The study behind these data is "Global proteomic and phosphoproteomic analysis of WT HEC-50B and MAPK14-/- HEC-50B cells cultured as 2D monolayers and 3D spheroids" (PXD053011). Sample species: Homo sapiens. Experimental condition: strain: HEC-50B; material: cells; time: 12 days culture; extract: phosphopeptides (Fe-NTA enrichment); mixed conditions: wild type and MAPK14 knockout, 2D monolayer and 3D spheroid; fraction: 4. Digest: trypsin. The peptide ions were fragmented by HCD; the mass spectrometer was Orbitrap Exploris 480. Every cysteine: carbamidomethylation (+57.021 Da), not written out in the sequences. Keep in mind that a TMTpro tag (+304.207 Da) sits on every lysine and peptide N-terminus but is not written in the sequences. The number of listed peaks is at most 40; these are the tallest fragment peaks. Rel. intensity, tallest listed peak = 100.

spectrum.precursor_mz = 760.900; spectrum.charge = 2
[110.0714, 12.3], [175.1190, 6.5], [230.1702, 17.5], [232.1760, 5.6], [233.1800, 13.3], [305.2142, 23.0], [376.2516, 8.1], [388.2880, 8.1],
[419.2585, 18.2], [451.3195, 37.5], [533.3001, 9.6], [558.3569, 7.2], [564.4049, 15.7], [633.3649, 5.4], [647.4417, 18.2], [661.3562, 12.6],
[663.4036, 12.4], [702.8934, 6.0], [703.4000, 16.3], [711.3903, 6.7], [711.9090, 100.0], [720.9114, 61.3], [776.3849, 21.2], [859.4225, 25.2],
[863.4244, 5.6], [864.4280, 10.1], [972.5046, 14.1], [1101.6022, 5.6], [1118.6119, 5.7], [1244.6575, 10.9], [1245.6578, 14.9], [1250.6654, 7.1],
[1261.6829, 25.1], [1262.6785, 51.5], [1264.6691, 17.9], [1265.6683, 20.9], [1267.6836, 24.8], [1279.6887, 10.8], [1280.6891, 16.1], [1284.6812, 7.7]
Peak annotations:
m/z 451.3195: y1
m/z 564.4049: y2
m/z 419.2585: b1
m/z 533.3001: b2
m/z 661.3562: b3
m/z 776.3849: b4
m/z 647.4417: y3-98
m/z 859.4225: b5-98
m/z 972.5046: b6-98
m/z 633.3649: a3
m/z 711.9090: prec-98^2
m/z 305.2142: intact tag
Best match: NNQDT(+79.97)LK [99%]
PTMs: phosphorylation on T5; Elemental formula: C49[13C]14H108N13[15N]4O23P; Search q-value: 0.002; Source protein: Unconventional myosin-X (MYO10, Q9HD67); Precursor neutral mass: 1519.785 Da; Order not shown by the fragments: none